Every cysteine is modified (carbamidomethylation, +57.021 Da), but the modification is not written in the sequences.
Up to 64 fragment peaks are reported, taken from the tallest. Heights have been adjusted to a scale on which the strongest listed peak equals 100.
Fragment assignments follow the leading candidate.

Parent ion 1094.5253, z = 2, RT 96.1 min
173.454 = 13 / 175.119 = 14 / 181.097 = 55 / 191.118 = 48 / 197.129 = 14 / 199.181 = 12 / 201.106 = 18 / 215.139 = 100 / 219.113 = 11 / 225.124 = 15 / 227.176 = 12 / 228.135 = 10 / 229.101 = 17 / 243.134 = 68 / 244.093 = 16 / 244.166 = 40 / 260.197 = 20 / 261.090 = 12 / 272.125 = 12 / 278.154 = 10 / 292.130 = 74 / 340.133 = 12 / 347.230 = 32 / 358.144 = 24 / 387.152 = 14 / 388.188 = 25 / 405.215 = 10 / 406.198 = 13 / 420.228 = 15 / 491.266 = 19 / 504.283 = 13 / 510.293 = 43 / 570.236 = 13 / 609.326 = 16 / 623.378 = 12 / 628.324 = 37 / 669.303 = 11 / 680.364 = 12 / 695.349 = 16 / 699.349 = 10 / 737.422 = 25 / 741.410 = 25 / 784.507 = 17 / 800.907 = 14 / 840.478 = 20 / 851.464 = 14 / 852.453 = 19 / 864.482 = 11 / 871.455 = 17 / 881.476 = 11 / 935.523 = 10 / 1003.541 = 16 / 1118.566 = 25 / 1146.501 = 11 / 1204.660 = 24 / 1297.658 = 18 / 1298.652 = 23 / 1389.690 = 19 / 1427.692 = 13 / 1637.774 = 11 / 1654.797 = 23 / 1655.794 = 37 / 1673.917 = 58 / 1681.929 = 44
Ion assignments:
260.197: y2 +LK
347.230: y3 +S
510.293: y4 +Y
623.378: y5 +I
737.422: y6 +N
851.464: y7 +N
1297.658: y11
1654.797: y14 +PME
243.134: b2 +EI
406.198: b3 +Y
1637.774: y14-NH3
225.124: b2-H2O
388.188: b3-H2O
215.139: a2
340.133: PME-H2O internal
358.144: PME internal
405.215: IYQ internal
1298.652: y11 M+1
1655.794: y14 M+1
Match: EIYQPMEGFNQNNIYSLK
Confidence: 0.99
Other contenders: none found
Mods: none
Monoisotopic mass: 2187.0307 Da
Mass error: +2.5 ppm
Backbone bonds with an ion: 10 of 17
From protein: Putative cysteine--tRNA ligase (HMPREF0397_0698, D5RBW3)
Residues: 145-162
Observed mass: 2187.036 Da
Order taken from the database: E1-I2, P5-E7, G8-Q11, L17-K18

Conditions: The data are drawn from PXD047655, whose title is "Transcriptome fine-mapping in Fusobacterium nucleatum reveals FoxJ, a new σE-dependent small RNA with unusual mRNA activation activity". The biological material was derived from Fusobacterium nucleatum subsp. nucleatum ATCC 23726. The digestion used trypsin. Instrument and fragmentation method: Orbitrap Fusion, HCD.